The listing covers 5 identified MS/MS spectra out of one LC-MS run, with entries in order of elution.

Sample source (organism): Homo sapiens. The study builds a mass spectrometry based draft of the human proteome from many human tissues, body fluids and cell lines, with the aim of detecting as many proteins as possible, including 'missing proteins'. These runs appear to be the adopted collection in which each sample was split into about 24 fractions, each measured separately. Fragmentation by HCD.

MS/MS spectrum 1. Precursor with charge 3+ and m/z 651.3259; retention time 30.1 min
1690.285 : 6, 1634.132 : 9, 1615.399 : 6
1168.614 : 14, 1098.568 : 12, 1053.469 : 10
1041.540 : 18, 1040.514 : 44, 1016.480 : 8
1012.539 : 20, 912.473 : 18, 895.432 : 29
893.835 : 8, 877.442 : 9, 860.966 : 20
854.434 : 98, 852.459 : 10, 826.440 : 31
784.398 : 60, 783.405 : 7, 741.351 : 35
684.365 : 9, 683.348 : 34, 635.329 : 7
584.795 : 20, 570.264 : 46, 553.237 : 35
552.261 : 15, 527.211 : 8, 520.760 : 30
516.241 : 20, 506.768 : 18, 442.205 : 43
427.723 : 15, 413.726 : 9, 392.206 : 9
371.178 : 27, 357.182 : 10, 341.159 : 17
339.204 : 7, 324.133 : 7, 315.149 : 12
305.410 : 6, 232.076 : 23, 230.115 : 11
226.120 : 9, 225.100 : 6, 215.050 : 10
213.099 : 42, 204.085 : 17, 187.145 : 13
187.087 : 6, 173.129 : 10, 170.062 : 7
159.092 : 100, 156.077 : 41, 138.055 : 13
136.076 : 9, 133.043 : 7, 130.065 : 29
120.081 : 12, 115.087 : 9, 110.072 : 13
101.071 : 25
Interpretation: AC[Carbamidomethyl]QRPQLWQTIQTQGH [99%]
Organism: Homo sapiens; Order not shown by the fragments: A1-C2, Q3-R4, P5-Q6
Labelled peaks: 101.071 -> Imm-Q; 110.072 -> Imm-H; 133.043 -> Imm-C(cam); 156.077 -> y1; 159.092 -> Imm-W; 213.099 -> y2; 226.120 -> PQ internal; 230.115 -> QT internal; 232.076 -> b2; 324.133 -> y3-NH3; 339.204 -> PQL internal; 341.159 -> y3; 371.178 -> b6²⁺; 427.723 -> b7²⁺; 442.205 -> y4; 516.241 -> b4; 520.760 -> b8²⁺; 552.261 -> y5-H2O; 553.237 -> y5-NH3; 570.264 -> y5; 584.795 -> b9²⁺; 683.348 -> y6; 741.351 -> b6; 784.398 -> y7; 826.440 -> a7; 854.434 -> b7; 895.432 -> y8-NH3; 1040.514 -> b8

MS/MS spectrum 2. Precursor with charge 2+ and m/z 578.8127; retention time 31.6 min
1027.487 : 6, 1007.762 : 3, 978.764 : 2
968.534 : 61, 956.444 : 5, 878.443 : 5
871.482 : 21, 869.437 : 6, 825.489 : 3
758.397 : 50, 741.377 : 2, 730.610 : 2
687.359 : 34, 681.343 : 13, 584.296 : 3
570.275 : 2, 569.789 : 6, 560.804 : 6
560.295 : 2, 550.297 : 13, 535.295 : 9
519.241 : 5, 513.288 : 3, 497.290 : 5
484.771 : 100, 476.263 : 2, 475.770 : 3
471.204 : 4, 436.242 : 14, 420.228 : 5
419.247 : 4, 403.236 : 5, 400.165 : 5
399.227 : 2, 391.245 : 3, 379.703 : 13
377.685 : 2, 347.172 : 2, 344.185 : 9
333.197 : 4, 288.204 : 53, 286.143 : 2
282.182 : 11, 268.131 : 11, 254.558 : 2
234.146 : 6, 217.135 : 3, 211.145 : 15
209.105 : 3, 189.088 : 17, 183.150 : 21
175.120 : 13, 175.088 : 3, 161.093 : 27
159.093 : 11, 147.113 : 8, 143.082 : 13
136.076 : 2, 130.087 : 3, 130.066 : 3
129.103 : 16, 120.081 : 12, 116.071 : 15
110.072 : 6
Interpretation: STPLAHFDLR [99%]
Organism: Homo sapiens; Order not shown by the fragments: none
Labelled peaks: 110.072 -> Imm-H; 120.081 -> Imm-F; 161.093 -> a2; 175.120 -> y1; 183.150 -> PL-CO internal; 189.088 -> b2; 209.105 -> AH internal; 211.145 -> PL internal; 268.131 -> b3-H2O; 282.182 -> PLA internal; 286.143 -> b3; 288.204 -> y2; 344.185 -> y5²⁺; 379.703 -> y6²⁺; 399.227 -> b4; 400.165 -> HFD internal; 403.236 -> y3; 436.242 -> y7²⁺; 471.204 -> AHFD internal; 475.770 -> y8-H2O²⁺; 476.263 -> y8-NH3²⁺; 484.771 -> y8²⁺; 535.295 -> y9²⁺; 550.297 -> y4; 681.343 -> PLAHFD internal; 687.359 -> y5; 741.377 -> y6-NH3; 758.397 -> y6; 871.482 -> y7; 968.534 -> y8

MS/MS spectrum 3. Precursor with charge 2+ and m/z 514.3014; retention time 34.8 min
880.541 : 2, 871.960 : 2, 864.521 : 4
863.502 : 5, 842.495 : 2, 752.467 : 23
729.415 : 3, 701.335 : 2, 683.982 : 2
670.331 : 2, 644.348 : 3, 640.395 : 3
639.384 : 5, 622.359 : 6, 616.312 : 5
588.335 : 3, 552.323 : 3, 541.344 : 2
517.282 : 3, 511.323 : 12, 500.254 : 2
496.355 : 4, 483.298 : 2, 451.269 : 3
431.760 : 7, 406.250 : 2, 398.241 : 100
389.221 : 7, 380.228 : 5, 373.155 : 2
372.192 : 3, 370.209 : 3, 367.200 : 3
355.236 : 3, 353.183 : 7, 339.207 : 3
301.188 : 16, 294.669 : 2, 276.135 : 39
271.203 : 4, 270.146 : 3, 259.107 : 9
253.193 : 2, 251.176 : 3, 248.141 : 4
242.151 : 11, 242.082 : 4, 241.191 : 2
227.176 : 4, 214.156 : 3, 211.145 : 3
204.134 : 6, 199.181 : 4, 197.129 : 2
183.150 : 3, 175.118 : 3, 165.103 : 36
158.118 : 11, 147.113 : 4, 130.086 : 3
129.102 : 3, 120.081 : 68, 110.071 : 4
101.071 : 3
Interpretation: FQLQLPPGK [99%]
Organism: Homo sapiens; Order not shown by the fragments: F1-Q2
Labelled peaks: 101.071 -> Imm-Q; 120.081 -> Imm-F; 129.102 -> y1-H2O; 130.086 -> y1-NH3; 147.113 -> y1; 183.150 -> LP-CO internal; 204.134 -> y2; 211.145 -> LP internal; 214.156 -> QL-CO internal; 242.151 -> QL internal; 248.141 -> a2; 259.107 -> b2-NH3; 276.135 -> b2; 301.188 -> y3; 355.236 -> LQL internal; 370.209 -> QLQ internal; 372.192 -> b3-NH3; 380.228 -> y4-H2O; 389.221 -> b3; 398.241 -> y4; 500.254 -> b4-NH3; 511.323 -> y5; 517.282 -> b4; 622.359 -> y6-NH3; 639.384 -> y6; 752.467 -> y7; 863.502 -> y8-NH3

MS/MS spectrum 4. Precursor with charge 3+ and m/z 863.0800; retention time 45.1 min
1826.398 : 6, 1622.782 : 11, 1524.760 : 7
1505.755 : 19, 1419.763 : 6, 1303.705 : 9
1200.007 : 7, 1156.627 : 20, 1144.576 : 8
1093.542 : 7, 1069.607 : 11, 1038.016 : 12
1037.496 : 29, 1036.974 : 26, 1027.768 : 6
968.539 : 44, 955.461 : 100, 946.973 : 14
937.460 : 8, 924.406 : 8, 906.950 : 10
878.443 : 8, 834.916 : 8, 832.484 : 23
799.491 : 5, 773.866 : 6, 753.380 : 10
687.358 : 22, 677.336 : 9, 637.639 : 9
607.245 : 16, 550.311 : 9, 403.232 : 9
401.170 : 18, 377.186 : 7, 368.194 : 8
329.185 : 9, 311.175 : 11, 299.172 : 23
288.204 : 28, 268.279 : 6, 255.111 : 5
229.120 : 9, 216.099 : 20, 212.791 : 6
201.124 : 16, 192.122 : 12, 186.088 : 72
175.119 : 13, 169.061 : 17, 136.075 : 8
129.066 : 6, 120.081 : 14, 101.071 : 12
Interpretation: GQLSQYPGSYSDFSTPLAHFDLR as its M+1 isotope [90%]
Organism: Homo sapiens; Order not shown by the fragments: G1-Q2, S4-Q5, S11-D12, S14-T15, P16-A18
Labelled peaks: 101.071 -> Imm-Q; 120.081 -> Imm-F; 136.075 -> Imm-Y; 169.061 -> b2-NH3; 175.119 -> y1; 186.088 -> b2; 201.124 -> LS internal; 216.099 -> SQ internal; 229.120 -> DL internal; 288.204 -> y2; 299.172 -> b3; 311.175 -> QLS-H2O internal; 329.185 -> QLS internal; 368.194 -> b4-H2O; 403.232 -> y3; 550.311 -> y4; 677.336 -> b6; 687.358 -> y5; 753.380 -> y13²⁺; 834.916 -> y14²⁺; 878.443 -> y15²⁺; 906.950 -> y16²⁺; 955.461 -> y17²⁺; 968.539 -> y8; 1036.974 -> y18²⁺; 1156.627 -> y10; 1303.705 -> y11; 1505.755 -> y13

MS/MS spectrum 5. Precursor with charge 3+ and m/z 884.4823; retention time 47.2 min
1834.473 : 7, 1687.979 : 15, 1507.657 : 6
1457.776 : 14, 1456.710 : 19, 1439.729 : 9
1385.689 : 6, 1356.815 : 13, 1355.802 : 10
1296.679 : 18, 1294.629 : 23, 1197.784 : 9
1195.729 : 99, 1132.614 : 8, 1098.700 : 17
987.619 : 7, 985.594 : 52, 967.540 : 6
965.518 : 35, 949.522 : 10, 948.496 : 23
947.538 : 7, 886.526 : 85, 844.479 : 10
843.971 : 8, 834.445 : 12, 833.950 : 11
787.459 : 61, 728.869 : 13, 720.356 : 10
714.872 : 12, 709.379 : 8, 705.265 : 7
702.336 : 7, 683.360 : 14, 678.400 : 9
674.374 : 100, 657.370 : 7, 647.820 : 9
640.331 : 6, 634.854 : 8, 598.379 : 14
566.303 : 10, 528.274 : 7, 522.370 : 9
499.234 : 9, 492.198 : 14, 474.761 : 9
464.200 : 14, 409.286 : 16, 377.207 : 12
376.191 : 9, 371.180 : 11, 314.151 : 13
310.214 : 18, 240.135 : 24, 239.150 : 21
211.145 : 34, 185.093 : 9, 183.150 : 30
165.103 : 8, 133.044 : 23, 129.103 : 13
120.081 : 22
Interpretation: QKPIAQNNAPSFC[Carbamidomethyl]PLVVLPSLTEK [90%]
Organism: Homo sapiens; Order not shown by the fragments: Q1-A9, P10-F12, P14-L15, P19-L21, T22-K24
Labelled peaks: 120.081 -> b2-H2O²⁺; 129.103 -> y1-H2O; 133.044 -> Imm-C(cam); 183.150 -> PI-CO internal; 185.093 -> PS internal; 211.145 -> PI internal; 239.150 -> b2-H2O; 240.135 -> b2-NH3; 310.214 -> PLV internal; 377.207 -> y3; 409.286 -> PLVV internal; 522.370 -> PLVVL internal; 566.303 -> b11-H2O²⁺; 598.379 -> y11²⁺; 640.331 -> b12-NH3²⁺; 674.374 -> y6; 702.336 -> PSFC[Carbamidomethyl]PL internal; 787.459 -> y7; 843.971 -> y15²⁺; 844.479 -> y15²⁺ 13C; 886.526 -> y8; 948.496 -> b9-NH3; 965.518 -> b9; 985.594 -> y9; 1195.729 -> y11; 1296.679 -> b12; 1456.710 -> b13